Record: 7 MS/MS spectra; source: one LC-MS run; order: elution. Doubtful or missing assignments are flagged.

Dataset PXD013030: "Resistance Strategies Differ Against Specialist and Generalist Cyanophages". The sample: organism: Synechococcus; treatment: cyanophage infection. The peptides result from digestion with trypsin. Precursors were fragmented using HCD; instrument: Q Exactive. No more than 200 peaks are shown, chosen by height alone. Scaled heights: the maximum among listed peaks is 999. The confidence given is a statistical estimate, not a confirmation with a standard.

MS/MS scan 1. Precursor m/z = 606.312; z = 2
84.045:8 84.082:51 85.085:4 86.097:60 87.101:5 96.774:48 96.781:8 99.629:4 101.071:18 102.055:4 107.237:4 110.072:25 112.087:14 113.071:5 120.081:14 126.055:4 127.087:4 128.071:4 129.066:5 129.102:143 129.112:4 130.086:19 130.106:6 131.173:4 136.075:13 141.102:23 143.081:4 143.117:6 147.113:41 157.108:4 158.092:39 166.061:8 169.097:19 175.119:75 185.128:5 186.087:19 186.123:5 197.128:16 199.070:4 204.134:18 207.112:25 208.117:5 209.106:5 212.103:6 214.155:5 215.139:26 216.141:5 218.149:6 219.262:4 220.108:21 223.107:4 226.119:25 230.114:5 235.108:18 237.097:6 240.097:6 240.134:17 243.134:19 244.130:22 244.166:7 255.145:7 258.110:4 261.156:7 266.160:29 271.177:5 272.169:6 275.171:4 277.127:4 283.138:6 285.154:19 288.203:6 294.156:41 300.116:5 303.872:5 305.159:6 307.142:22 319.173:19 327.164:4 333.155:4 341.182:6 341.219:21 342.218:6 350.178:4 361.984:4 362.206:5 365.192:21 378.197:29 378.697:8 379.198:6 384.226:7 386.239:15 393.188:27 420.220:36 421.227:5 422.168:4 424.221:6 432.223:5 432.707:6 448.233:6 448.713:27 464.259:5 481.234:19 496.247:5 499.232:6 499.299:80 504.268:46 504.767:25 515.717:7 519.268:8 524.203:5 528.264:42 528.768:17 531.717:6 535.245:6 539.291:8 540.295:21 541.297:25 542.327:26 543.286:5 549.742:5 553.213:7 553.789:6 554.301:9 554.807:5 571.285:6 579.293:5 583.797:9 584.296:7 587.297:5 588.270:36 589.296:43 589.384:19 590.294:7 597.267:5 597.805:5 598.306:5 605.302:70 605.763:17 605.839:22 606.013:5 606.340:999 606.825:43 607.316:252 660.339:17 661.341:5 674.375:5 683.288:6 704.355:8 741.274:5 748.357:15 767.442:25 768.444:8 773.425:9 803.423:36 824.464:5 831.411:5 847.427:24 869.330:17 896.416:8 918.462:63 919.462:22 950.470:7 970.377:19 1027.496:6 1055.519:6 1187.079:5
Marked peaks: 110.072 [Imm-H]; 112.087 [Imm-R-NH3]; 129.102 [a1]; 129.112 [Imm-R]; 130.106 [a1 isotope]; 157.108 [y1-H2O]; 158.092 [y1-NH3]; 175.119 [y1]; 266.160 [a2]; 285.154 [int. AVN]; 294.156 [b2]; 319.173 [y3]; 365.192 [b3]; 384.226 [int. AVNV]; 424.221 [y8 2+]; 464.259 [b4]; 528.264 [y10 2+]; 528.768 [y10 2+ isotope]; 535.245 [y5]; 660.339 [b6-NH3]; 661.341 [b6-NH3 isotope]; 748.357 [y7]; 847.427 [y8]; 918.462 [y9]; 919.462 [y9 isotope]; 950.470 [b9]; 1055.519 [y10]
Best candidate: [Carbamidomethyl]-VHAVNVTDGSR (85%); something else (15%)

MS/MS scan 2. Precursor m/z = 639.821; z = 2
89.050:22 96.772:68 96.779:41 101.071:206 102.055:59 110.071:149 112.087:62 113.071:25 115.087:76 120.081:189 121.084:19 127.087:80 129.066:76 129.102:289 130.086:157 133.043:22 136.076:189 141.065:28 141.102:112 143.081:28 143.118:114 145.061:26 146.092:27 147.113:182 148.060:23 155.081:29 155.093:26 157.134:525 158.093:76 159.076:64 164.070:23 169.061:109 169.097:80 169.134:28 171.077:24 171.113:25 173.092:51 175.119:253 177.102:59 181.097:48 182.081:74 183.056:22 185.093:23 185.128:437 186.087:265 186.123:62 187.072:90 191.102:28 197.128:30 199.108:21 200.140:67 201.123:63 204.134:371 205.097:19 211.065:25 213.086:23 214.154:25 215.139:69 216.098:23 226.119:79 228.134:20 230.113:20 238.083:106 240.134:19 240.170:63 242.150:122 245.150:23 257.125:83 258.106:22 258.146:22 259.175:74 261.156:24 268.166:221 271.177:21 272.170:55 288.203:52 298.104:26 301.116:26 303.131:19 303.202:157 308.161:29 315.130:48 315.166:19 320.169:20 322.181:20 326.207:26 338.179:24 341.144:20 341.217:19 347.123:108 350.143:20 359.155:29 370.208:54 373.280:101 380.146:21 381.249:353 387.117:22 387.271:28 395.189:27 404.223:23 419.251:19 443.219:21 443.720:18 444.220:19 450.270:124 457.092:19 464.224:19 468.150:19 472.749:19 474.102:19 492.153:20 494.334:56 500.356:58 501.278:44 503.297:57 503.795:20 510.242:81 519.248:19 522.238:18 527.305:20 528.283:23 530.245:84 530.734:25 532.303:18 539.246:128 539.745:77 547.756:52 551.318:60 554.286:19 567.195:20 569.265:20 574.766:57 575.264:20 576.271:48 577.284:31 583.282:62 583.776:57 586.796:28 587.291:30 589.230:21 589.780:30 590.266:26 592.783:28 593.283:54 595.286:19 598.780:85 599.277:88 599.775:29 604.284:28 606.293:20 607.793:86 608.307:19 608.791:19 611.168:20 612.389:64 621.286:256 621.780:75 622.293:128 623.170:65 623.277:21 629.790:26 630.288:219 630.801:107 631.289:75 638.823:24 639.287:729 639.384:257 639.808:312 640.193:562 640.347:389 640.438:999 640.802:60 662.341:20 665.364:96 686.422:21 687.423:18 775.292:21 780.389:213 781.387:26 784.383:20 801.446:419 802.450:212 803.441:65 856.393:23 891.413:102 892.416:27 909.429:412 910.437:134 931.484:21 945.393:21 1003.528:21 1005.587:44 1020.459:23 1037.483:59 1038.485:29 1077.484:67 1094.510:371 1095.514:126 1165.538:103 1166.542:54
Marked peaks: nothing assigned
Best candidate: unidentified

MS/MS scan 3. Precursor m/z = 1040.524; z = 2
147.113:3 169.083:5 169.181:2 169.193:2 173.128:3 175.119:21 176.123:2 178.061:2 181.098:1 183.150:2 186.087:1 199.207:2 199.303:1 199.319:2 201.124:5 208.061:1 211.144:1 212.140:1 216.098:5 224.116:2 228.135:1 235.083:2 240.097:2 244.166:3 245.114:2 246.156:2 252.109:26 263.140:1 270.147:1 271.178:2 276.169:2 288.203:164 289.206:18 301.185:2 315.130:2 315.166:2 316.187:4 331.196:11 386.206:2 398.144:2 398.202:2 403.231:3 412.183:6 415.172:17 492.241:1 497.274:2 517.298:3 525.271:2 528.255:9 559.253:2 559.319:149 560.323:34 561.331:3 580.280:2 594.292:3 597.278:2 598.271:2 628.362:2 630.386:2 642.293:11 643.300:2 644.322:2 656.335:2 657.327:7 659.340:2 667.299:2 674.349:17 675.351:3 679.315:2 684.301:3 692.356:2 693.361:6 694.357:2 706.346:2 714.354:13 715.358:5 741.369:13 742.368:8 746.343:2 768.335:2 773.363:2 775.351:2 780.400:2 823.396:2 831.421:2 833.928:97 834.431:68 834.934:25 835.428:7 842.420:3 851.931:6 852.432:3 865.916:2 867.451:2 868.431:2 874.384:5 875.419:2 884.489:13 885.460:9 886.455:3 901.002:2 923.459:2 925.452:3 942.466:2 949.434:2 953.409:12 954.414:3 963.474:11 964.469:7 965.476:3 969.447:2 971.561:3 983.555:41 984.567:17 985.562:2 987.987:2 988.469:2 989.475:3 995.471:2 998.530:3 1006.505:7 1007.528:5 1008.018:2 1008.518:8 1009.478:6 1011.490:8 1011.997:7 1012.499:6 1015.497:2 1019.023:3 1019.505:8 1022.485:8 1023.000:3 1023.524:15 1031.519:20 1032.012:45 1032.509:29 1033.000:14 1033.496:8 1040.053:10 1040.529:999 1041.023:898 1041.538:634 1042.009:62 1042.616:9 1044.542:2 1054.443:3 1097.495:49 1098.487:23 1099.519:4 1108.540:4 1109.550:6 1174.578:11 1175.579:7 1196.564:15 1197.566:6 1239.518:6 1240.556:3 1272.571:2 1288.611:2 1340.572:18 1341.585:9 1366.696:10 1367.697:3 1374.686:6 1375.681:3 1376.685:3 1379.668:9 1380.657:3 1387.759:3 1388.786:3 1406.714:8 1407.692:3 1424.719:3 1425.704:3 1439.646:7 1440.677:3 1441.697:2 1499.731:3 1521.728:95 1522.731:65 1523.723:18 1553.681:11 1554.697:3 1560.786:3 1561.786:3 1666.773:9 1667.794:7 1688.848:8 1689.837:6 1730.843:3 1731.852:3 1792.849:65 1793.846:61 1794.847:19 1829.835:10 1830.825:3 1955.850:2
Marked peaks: 175.119 [y1]; 176.123 [y1 isotope]; 183.150 [int. PL-CO]; 186.087 [b2]; 211.144 [int. PL]; 271.178 [a3]; 288.203 [y2]; 289.206 [y2 isotope]; 386.206 [y3-NH3]; 403.231 [y3]; 559.319 [y5]; 560.323 [y5 isotope]; 561.331 [y5 2nd isotope]; 656.335 [y6-H2O]; 657.327 [y6-NH3]; 674.349 [y6]; 675.351 [y6 isotope]; 714.354 [b7]; 715.358 [b7 isotope]; 833.928 [y16 2+]; 834.431 [y16 2+ isotope]; 834.934 [y16 2+ 2nd isotope]; 835.428 [y16 2+ 3rd isotope]; 867.451 [y8-NH3]; 868.431 [b9]; 884.489 [y8]; 983.555 [y9]; 984.567 [y9 isotope]; 985.562 [y9 2nd isotope]; 1031.519 [precursor-H2O 2+]; 1032.012 [precursor-NH3 2+]; 1032.509 [precursor-NH3 2+ isotope]; 1040.529 [precursor 2+]; 1041.023 [precursor 2+ isotope]; 1097.495 [b11]; 1196.564 [b12]; 1197.566 [b12 isotope]; 1366.696 [y13]; 1367.697 [y13 isotope]; 1406.714 [b14]; 1521.728 [b15]; 1522.731 [b15 isotope]; 1523.723 [b15 2nd isotope]; 1792.849 [b18]; 1793.846 [b18 isotope]; 1794.847 [b18 2nd isotope]
Best candidate: GQLDGSRPGNDVPLN[Deamidated]GVDLR (90%)

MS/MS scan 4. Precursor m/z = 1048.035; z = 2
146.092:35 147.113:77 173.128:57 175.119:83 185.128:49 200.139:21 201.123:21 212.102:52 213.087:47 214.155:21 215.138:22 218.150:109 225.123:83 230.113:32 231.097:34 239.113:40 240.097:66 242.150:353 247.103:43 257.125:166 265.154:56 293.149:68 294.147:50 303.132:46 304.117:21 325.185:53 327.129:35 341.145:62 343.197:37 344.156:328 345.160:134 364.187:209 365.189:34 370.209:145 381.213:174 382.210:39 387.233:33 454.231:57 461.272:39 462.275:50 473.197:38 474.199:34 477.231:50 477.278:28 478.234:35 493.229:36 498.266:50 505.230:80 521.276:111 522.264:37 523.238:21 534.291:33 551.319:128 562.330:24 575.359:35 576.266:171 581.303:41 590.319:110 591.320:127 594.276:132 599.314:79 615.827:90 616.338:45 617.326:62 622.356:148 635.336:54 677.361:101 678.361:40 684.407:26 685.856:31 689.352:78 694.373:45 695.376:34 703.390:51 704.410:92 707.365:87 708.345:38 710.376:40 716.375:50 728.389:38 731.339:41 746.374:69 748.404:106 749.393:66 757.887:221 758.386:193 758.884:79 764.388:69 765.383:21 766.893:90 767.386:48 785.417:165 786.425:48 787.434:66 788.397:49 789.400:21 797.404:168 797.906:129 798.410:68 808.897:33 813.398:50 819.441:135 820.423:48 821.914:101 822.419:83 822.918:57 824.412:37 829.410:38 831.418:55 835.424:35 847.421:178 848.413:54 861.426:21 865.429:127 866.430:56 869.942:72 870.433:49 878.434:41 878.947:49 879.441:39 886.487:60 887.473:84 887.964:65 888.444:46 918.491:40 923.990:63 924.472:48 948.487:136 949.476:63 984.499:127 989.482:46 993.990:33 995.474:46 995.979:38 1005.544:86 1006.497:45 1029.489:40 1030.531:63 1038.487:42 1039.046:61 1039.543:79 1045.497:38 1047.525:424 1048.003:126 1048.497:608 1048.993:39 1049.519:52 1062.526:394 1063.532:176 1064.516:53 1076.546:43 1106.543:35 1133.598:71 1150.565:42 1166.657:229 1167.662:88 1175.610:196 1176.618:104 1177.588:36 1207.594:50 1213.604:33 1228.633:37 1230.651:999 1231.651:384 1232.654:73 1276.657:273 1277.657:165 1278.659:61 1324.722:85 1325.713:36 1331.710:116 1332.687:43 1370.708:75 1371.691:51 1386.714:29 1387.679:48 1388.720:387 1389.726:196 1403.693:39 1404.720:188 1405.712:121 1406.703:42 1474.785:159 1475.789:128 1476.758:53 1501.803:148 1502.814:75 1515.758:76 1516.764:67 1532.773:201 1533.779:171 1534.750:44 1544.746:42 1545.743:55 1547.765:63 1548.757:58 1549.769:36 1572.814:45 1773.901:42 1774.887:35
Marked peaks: nothing assigned
Best candidate: not identified

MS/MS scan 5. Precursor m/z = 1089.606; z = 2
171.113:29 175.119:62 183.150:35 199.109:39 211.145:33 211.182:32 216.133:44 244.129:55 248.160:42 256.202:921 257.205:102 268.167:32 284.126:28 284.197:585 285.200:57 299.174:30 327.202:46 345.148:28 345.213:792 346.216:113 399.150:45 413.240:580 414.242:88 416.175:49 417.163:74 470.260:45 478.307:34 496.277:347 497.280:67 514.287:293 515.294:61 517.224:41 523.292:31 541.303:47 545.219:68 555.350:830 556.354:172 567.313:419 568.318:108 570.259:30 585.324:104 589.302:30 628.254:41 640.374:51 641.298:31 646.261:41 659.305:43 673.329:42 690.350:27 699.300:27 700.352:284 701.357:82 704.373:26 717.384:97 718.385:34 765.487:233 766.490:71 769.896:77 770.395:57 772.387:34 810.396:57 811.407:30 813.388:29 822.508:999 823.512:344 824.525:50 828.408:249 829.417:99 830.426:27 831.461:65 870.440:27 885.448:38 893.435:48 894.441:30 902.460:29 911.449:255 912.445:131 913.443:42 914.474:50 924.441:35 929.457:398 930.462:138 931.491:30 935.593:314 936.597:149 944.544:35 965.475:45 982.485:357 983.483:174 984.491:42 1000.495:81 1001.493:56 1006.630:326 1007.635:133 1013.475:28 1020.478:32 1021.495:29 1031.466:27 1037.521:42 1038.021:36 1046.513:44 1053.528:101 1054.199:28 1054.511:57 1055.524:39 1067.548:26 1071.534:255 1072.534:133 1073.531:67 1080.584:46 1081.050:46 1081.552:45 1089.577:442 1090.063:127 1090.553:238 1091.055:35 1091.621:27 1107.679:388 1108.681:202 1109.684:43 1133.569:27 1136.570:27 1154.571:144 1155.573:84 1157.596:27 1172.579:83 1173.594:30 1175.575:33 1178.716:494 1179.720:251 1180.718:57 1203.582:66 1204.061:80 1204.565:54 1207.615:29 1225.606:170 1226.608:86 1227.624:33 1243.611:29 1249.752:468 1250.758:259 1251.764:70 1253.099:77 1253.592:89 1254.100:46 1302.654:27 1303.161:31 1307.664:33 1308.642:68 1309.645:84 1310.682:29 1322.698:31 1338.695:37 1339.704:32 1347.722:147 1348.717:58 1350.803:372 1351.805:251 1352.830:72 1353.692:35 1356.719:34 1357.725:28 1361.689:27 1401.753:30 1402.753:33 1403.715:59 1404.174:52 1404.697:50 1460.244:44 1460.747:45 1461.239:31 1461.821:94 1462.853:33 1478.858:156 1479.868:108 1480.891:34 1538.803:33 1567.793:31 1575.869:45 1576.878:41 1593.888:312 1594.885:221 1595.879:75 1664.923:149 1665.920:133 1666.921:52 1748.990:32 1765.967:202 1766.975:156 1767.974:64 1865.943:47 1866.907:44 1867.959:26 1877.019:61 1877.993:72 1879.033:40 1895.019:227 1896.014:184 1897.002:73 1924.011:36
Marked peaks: 171.113 [b1]; 183.150 [int. PI-CO]; 199.109 [int. PT]; 211.145 [int. PI]; 244.129 [int. TAA]; 248.160 [y2]; 256.202 [a2]; 257.205 [a2 isotope]; 268.167 [int. IGP]; 284.197 [b2]; 285.200 [b2 isotope]; 327.202 [y3-H2O]; 345.213 [y3]; 346.216 [y3 isotope]; 413.240 [b3]; 414.242 [b3 isotope]; 416.175 [int. TADQ]; 417.163 [int. ETAD]; 496.277 [b4-H2O]; 497.280 [b4-H2O isotope]; 514.287 [b4]; 515.294 [b4 isotope]; 555.350 [y5]; 556.354 [y5 isotope]; 567.313 [b5-H2O]; 568.318 [b5-H2O isotope]; 585.324 [b5]; 700.352 [b6]; 701.357 [b6 isotope]; 765.487 [y7]; 766.490 [y7 isotope]; 810.396 [b7-H2O]; 811.407 [b7-H2O isotope]; 822.508 [y8]; 823.512 [y8 isotope]; 828.408 [b7]; 829.417 [b7 isotope]; 830.426 [b7 2nd isotope]; 911.449 [b8-H2O]; 912.445 [b8-H2O isotope]; 913.443 [b8-H2O 2nd isotope]; 929.457 [b8]; 930.462 [b8 isotope]; 935.593 [y9]; 936.597 [y9 isotope]; 982.485 [b9-H2O]; 983.483 [b9-H2O isotope]; 984.491 [b9-H2O 2nd isotope]; 1000.495 [b9]; 1001.493 [b9 isotope]; 1006.630 [y10]; 1007.635 [y10 isotope]; 1053.528 [b10-H2O]; 1054.511 [b10-NH3]; 1071.534 [b10]; 1072.534 [b10 isotope]; 1073.531 [b10 2nd isotope]; 1107.679 [y11]; 1108.681 [y11 isotope]; 1109.684 [y11 2nd isotope]; 1154.571 [b11-H2O]; 1155.573 [b11-H2O isotope]; 1172.579 [b11]; 1178.716 [y12]; 1179.720 [y12 isotope]; 1180.718 [y12 2nd isotope]; 1225.606 [b12-H2O]; 1226.608 [b12-H2O isotope]; 1243.611 [b12]; 1249.752 [y13]; 1250.758 [y13 isotope]; 1251.764 [y13 2nd isotope]; 1338.695 [b13-H2O]; 1339.704 [b13-H2O isotope]; 1350.803 [y14]; 1351.805 [y14 isotope]; 1461.821 [y15-NH3]; 1478.858 [y15]; 1479.868 [y15 isotope]; 1575.869 [y16-H2O]; 1576.878 [y16-H2O isotope]; 1593.888 [y16]; 1594.885 [y16 isotope]; 1595.879 [y16 2nd isotope]; 1664.923 [y17]; 1665.920 [y17 isotope]; 1666.921 [y17 2nd isotope]; 1765.967 [y18]; 1766.975 [y18 isotope]; 1767.974 [y18 2nd isotope]; 1877.993 [y19-NH3]; 1895.019 [y19]; 1896.014 [y19 isotope]; 1897.002 [y19 2nd isotope]
Best candidate: [Carbamidomethyl]-IIETADQTAATAIGPIPLPTK (50%); something else (50%)

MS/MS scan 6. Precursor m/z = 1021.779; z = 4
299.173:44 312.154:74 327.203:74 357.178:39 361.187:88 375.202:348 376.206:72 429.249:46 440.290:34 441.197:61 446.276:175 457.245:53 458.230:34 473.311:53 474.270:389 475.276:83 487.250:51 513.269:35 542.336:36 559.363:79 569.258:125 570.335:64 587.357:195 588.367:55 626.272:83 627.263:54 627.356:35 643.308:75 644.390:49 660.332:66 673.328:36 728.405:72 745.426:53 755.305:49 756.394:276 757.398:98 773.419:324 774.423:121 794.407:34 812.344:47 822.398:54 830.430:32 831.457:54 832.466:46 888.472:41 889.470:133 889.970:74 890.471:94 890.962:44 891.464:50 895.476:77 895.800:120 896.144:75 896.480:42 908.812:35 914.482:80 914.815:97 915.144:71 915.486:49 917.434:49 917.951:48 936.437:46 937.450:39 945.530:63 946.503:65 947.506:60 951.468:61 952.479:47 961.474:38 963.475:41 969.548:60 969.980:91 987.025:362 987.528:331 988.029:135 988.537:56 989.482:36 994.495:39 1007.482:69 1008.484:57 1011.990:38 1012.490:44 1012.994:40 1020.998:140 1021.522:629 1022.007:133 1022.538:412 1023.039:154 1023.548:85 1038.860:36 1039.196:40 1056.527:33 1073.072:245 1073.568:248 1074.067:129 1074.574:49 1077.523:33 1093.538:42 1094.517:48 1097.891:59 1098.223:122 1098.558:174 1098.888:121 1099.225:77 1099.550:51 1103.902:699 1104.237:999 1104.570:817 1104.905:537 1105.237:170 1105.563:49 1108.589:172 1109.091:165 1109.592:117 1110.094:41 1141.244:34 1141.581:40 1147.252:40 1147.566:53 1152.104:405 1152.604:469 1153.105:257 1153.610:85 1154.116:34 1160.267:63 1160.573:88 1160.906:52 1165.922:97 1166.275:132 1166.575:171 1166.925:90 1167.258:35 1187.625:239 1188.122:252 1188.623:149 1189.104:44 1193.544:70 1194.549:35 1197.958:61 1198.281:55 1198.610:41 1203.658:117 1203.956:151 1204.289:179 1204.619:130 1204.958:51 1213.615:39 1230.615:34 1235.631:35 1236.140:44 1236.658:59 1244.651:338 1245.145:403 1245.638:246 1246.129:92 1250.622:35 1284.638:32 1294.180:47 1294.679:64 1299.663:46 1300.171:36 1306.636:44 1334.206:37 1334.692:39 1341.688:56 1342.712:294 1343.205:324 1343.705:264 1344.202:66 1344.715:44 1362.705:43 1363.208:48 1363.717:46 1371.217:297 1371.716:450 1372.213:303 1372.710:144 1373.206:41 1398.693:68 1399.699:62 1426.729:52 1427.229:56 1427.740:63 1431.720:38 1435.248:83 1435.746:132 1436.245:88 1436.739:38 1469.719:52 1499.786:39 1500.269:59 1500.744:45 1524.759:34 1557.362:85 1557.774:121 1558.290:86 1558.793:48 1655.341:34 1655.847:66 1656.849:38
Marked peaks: 312.154 [int. PVD]; 327.203 [int. NVL]; 361.187 [int. FNV]; 375.202 [b3]; 376.206 [b3 isotope]; 441.197 [int. EPVD]; 446.276 [a4]; 457.245 [b4-NH3]; 473.311 [y4]; 474.270 [b4]; 475.276 [b4 isotope]; 559.363 [a5]; 569.258 [int. PVDEQ]; 570.335 [b5-NH3]; 587.357 [b5]; 627.356 [b6-NH3]; 644.390 [b6]; 745.426 [a7]; 756.394 [b7-NH3]; 757.398 [b7-NH3 isotope]; 773.419 [b7]; 774.423 [b7 isotope]; 945.530 [y8]; 969.548 [b9]; 1147.566 [y32 3+]; 1166.575 [y33 3+]; 1213.615 [b11]; 1236.658 [y23-H2O 2+]; 1306.636 [b25-NH3 2+]; 1341.688 [b12]; 1398.693 [b13]; 1399.699 [b13 isotope]; 1500.744 [y28 2+]
Best candidate: IFNVLGEPVDEQGPVNASATAPIH[Oxidation]RDAPNLTELETKPK (10%); IFNVLGEPVDEQGPVNASATAP[Oxidation]IHRDAPNLTELETKPK (10%); IFNVLGEPVDEQGPVNASATAPIHRDAP[Oxidation]NLTELETKPK (10%); IFNVLGEPVDEQGP[Oxidation]VNASATAPIHRDAPNLTELETKPK (5%); something else (65%)
Same sequence; the site is what is uncertain.

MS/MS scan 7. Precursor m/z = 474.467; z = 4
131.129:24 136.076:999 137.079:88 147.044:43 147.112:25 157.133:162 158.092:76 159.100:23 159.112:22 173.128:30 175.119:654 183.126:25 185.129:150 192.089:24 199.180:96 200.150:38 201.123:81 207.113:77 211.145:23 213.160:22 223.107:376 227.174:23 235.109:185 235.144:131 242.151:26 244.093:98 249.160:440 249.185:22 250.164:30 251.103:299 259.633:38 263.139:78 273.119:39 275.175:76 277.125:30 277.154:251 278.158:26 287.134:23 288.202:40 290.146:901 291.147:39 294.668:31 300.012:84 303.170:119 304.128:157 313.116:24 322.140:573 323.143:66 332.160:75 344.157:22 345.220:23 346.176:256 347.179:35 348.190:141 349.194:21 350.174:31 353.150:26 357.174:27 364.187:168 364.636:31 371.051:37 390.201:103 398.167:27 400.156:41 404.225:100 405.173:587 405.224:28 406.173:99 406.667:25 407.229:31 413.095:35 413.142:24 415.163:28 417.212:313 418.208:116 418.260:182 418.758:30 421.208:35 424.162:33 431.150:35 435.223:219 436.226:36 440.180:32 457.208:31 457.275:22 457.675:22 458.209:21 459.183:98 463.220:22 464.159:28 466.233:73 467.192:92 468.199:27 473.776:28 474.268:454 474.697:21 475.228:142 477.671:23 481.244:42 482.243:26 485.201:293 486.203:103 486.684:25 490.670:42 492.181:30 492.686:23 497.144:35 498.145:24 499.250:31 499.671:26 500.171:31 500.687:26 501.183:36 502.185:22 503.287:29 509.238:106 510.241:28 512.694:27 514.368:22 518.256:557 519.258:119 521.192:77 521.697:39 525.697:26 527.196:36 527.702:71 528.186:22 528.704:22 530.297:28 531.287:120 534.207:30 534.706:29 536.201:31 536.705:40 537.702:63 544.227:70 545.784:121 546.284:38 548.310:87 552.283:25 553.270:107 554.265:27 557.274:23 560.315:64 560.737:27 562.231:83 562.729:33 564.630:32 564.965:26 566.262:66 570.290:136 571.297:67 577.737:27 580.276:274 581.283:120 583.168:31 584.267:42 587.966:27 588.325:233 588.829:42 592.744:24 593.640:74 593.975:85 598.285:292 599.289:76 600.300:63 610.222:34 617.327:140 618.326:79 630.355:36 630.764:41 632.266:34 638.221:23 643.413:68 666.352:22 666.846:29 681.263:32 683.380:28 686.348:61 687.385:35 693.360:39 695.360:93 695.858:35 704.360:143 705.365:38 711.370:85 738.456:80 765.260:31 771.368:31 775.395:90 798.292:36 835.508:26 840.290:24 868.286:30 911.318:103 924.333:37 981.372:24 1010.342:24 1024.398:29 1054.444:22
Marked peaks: 136.076 [Imm-Y]; 137.079 [Imm-Y isotope]; 157.133 [int. AL-CO]; 158.092 [y1-NH3]; 173.128 [int. IS-CO]; 175.119 [y1]; 185.129 [int. AL]; 199.180 [int. LL-CO]; 201.123 [int. IS]; 207.113 [int. YA-CO]; 213.160 [int. VL]; 223.107 [int. SY-CO]; 227.174 [int. LL]; 235.109 [int. YA]; 242.151 [int. LAG]; 249.160 [a2]; 250.164 [a2 isotope]; 251.103 [int. SY]; 259.633 [y4 2+]; 273.119 [y2-NH3]; 277.154 [b2]; 278.158 [b2 isotope]; 290.146 [y2]; 291.147 [y2 isotope]; 304.128 [int. SYA-H2O]; 322.140 [int. SYA]; 323.143 [int. SYA isotope]; 346.176 [b3-H2O]; 347.179 [b3-H2O isotope]; 348.190 [int. YAL]; 349.194 [int. YAL isotope]; 364.187 [b3]; 405.173 [y3]; 406.173 [y3 isotope]; 435.223 [int. ISYA]; 436.226 [int. ISYA isotope]; 509.238 [b4-H2O]; 510.241 [b4-H2O isotope]; 518.256 [y4]; 519.258 [y4 isotope]; 527.196 [y10-H2O 2+]; 536.201 [y10 2+]; 536.705 [y10 2+ isotope]; 570.290 [a5]; 571.297 [a5 isotope]; 580.276 [b5-H2O]; 581.283 [b5-H2O isotope]; 592.744 [y11 2+]; 598.285 [b5]; 599.289 [b5 isotope]; 600.300 [y5-NH3]; 617.327 [y5]; 618.326 [y5 isotope]; 683.380 [a6]; 686.348 [y6-H2O]; 693.360 [b6-H2O]; 704.360 [y6]; 705.365 [y6 isotope]; 711.370 [b6]; 775.395 [y7]
Best candidate: YISYALLAGDASVLDDR with an iron(III) ion in place of three protons (+52.911 Da) (unlocalised) (90%)